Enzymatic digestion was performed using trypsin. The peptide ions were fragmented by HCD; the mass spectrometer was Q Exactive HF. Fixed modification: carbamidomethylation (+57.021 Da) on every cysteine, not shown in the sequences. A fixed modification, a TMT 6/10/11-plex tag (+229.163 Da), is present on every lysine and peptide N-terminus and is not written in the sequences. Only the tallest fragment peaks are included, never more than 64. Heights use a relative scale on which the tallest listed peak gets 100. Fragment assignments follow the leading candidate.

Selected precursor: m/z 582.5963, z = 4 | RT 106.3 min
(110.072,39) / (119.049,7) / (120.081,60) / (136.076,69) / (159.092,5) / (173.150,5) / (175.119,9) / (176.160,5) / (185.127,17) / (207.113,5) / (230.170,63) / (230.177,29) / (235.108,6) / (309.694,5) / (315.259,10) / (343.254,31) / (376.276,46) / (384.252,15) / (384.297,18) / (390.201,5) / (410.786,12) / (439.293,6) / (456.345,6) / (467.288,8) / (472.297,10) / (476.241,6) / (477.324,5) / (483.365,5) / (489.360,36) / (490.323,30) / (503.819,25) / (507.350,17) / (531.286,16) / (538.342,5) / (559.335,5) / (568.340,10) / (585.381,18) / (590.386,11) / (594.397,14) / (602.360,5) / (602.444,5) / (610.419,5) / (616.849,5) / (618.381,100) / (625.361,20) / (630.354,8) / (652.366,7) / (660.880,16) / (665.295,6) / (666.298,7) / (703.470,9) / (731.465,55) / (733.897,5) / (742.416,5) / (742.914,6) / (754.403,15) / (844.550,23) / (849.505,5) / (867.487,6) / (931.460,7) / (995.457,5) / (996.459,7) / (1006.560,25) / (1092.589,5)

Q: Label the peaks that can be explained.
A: 618.381 is b3; 136.076 is Imm-Y; 230.170 is cleaved tag; 120.081 is Imm-F; 731.465 is b4; 376.276 is y1; 343.254 is b1; 490.323 is b2; 503.819 is y5^2; 844.550 is b5; 625.361 is y7^2; 660.880 is y8^2; 410.786 is y3^2; 590.386 is a3; 315.259 is a1; 568.340 is y6^2; 703.470 is a4; 652.366 is y8-NH3^2; 235.108 is internal YA; 742.914 is y9^2+i; 559.335 is y6-H2O^2; 742.416 is y9^2; 616.849 is y7-NH3^2; 733.897 is y9-NH3^2; 207.113 is internal YA-CO

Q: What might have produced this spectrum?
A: IFQILYANEGESKK (0.99)

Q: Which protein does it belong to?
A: Rho-associated protein kinase 2 (ROCK2, O75116), residues 1227 to 1240.

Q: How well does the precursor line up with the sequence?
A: Compared with the calculated m/z (582.5949), the error amounts to +2.4 ppm.

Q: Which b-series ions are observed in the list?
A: b1, b2, b3, b4 and b5.